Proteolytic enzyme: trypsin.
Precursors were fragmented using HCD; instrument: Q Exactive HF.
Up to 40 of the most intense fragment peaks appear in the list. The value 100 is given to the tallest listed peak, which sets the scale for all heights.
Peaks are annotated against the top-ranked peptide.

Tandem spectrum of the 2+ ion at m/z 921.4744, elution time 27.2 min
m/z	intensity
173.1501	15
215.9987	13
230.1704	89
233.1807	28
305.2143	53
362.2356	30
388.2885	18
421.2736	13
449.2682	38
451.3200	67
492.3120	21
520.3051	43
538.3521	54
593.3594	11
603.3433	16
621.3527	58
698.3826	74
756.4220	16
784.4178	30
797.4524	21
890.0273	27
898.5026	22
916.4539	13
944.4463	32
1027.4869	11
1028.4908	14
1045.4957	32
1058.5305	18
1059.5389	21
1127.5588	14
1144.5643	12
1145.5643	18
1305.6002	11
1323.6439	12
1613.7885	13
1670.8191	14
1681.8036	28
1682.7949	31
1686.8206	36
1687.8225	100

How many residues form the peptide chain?
Residue count: 11.

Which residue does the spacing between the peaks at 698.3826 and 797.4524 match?
The gap is 99.0698, which matches valine (V), residue mass 99.0684.

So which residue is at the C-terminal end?
Lysine, i.e. K.

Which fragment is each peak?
{"451.3200": "y1", "538.3521": "y2", "698.3826": "y3", "797.4524": "y4", "898.5026": "y5", "1058.5305": "y6", "362.2356": "b1", "449.2682": "b2", "520.3051": "b3", "621.3527": "b4", "784.4178": "b5", "944.4463": "b6", "1045.4957": "b7", "1144.5643": "b8", "603.3433": "b4-H2O", "1027.4869": "b7-H2O", "421.2736": "a2", "492.3120": "a3", "593.3594": "a4", "756.4220": "a5", "916.4539": "a6", "305.2143": "intact tag", "1028.4908": "b7-H2O 13C", "1059.5389": "y6 13C"}

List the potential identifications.
(tmtpro)-GSATYC(cam)TVC(cam)SK(tmtpro), high, 99%